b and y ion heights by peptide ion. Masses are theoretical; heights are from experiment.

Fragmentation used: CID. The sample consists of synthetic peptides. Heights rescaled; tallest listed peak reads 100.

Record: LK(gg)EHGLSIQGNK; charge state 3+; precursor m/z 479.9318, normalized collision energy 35
646.352; 100 y6 | 662.852; 86 y11++ | 396.722; 77 b6++ | 541.783; 36 y10++ | 446.236; 31 y4 | 440.238; 29 b7++
560.809; 25 b9++ | 559.320; 24 y5 | 311.669; 21 b4++ | 816.457; 21 y8 | 340.180; 19 b5++ | 622.331; 18 b4
318.177; 16 y3 | 496.780; 12 b8++ | 759.436; 11 y7 | 679.352; 10 b5 | 356.229; 9 b2 | 408.732; 8 y8++
589.320; 6 b10++ | 280.164; 5 y5++ | 792.436; 5 b6 | 323.680; 4 y6++ | 879.468; 4 b7 | 243.140; 3 b3++
261.156; 3 y2 | 380.222; 2 y7++ | 992.552; 2 b8 | 147.113; 1 y1 | 223.622; 1 y4++ | 485.272; 1 b3
953.516; 1 y9

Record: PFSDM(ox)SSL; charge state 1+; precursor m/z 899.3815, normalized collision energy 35
447.187; 100 b4 | 768.287; 57 b7 | 594.223; 48 b5 | 655.260; 39 y6 | 453.201; 34 y4 | 681.255; 30 b6
332.160; 25 b3 | 802.329; 20 y7 | 568.228; 13 y5

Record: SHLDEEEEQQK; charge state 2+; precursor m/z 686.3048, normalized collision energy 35
1147.511; 100 y9 | 1034.427; 76 y8 | 225.098; 33 b2 | 338.182; 26 b3 | 919.400; 25 y7 | 642.789; 18 y10++
453.209; 17 b4 | 840.337; 17 b7 | 661.315; 16 y5 | 790.358; 16 y6 | 969.380; 16 b8 | 532.273; 15 y4
582.252; 15 b5 | 1225.497; 12 b10 | 711.294; 11 b6 | 1097.438; 10 b9 | 403.230; 4 y3 | 275.171; 2 y2
485.193; 2 b8++ | 613.252; 1 b10++

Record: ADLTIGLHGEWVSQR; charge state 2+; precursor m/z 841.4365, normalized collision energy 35
748.404; 100 y13++ | 998.480; 92 y8 | 1168.586; 79 y10 | 861.421; 78 y7 | 821.452; 27 b8 | 675.357; 25 y5
691.862; 21 y12++ | 1111.564; 20 y9 | 641.339; 17 y11++ | 1007.516; 17 b10 | 1292.663; 16 b12 | 804.400; 13 y6
390.210; 12 y3 | 584.797; 12 y10++ | 1281.670; 12 y11 | 489.278; 8 y4 | 684.393; 7 b7 | 805.918; 7 y14++
1193.595; 7 b11 | 499.744; 6 y8++ | 878.473; 6 b9 | 401.203; 4 b4 | 571.309; 4 b6 | 1507.754; 4 b14
300.155; 2 b3 | 514.287; 2 b5 | 556.286; 2 y9++ | 1379.695; 2 b13 | 1382.718; 2 y12 | 303.178; 1 y2
690.351; 1 b13++

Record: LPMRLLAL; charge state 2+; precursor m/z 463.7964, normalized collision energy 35
407.254; 100 y7++ | 398.249; 62 b7++ | 724.454; 49 b6 | 795.491; 31 b7 | 203.139; 20 y2 | 716.449; 19 y6
813.502; 14 y7 | 362.731; 11 b6++ | 342.185; 9 b3 | 611.370; 7 b5 | 211.144; 5 b2 | 585.408; 4 y5
306.189; 3 b5++ | 498.286; 3 b4 | 132.102; 2 y1 | 358.728; 2 y6++ | 316.223; 1 y3 | 429.307; 1 y4